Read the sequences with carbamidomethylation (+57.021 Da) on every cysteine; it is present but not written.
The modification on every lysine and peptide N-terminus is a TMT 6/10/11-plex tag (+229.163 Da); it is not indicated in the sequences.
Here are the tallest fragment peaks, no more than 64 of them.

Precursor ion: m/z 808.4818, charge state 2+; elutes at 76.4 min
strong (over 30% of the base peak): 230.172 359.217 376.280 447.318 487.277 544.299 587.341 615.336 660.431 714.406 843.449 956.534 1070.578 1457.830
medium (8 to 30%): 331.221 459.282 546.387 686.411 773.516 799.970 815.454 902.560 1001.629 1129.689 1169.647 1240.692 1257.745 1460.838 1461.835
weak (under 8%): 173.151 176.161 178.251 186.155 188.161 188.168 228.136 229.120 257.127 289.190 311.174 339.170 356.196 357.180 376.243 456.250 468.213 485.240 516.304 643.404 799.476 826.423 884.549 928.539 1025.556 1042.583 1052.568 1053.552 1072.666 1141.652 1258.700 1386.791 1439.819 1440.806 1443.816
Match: EQGAVEINVAK
P(correct): 99%
Chemical formula: C65[13C]8H124N16[15N]2O22
Calculated monoisotopic mass: 1614.9347 Da
Matched intensity: 88%
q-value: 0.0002
Taxon: Desulfitobacterium hafniense
Assigned peaks:
IN internal: 228.14
VE internal: 229.12
intact tag: 230.17
QGA internal: 257.13
a1: 331.22
EIN-H2O internal: 339.17
QGAV internal: 356.20
EIN internal: 357.18
b1: 359.22
y1: 376.28
y2: 447.32
VEIN internal: 456.25
a2: 459.28
b2: 487.28
a3: 516.30
b3: 544.30
y3: 546.39
a4: 587.34
b4: 615.34
y4-NH3: 643.40
y4: 660.43
a5: 686.41
b5: 714.41
y5: 773.52
prec-H2O++: 799.48
prec-NH3++: 799.97
a6: 815.45
b6-NH3: 826.42
b6: 843.45
y6-H2O: 884.55
y6: 902.56
a7: 928.54
b7: 956.53
y7: 1001.63
a8: 1042.58
b8-H2O: 1052.57
b8-NH3: 1053.55
b8: 1070.58
y8: 1072.67
y9: 1129.69
a9: 1141.65
b9: 1169.65
b10: 1240.69
y10: 1257.75

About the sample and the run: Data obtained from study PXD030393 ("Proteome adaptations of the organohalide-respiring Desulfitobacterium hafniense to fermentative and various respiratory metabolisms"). Species: Desulfitobacterium hafniense DCB-2. Recorded for this sample: strain: DCB-2; material: cells; extract: OFF-Gel peptide fraction; fraction: 02. Proteolytic enzyme: trypsin. The instrument was Orbitrap Fusion Lumos, and the fragmentation method was HCD.